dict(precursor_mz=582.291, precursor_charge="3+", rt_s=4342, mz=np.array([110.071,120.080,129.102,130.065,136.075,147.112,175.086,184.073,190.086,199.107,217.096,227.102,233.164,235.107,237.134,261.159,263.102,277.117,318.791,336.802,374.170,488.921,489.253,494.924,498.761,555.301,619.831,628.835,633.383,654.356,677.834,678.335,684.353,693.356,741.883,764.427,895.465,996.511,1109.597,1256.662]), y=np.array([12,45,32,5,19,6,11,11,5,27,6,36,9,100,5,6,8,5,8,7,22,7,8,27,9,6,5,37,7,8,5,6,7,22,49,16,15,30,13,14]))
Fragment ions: y1 +K 147.112 | y5 633.383 | y6 +M 764.427 | y7 +M 895.465 | y8 +T 996.511 | y8^2 498.761 | y9 +L 1109.597 | y9^2 555.301 | y10 +F 1256.662 | y10^2 628.835 | y11^2 +E 693.356 | y12^2 +P 741.883 | y12^3 494.924 | b2 +DF 263.102 | y1-H2O 129.102 | y10-H2O^2 619.831 | y11-H2O^2 684.353 | a2 235.107 | internal PE-CO 199.107 | internal PE 227.102 | internal FL-CO 233.164 | internal FL 261.159 | internal EF 277.117 | internal FPE 374.170 | imm. F 120.080
Top hit: DFPEFLTMMARKMK, probability 99%
Chemical formula: C78H125N19O20S3 | Calculated mass: 1743.8510 Da | Bond coverage: 9 of 13 | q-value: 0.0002 | Order taken from the database: D1-F2, A10-M13

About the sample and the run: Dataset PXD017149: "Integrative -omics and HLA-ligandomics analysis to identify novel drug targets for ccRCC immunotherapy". The material is from Homo sapiens. HLA class I (W6/32) and class II (Tü39, L243) peptide complexes immunoaffinity purified from tissue; peptides analysed by reversed-phase nanoLC-MS/MS on LTQ Orbitrap, five technical replicates per sample; Proteome Discoverer search, unspecific cleavage, 5% FDR. Sample conditions: material: tumor tissue; clinical group: clear cell renal cell carcinoma; extract: HLA class II peptides (Tü39 and L243 immunoprecipitation). Data were acquired on peptides that had not been treated with a protease. The instrument was LTQ Orbitrap, and the fragmentation method was HCD.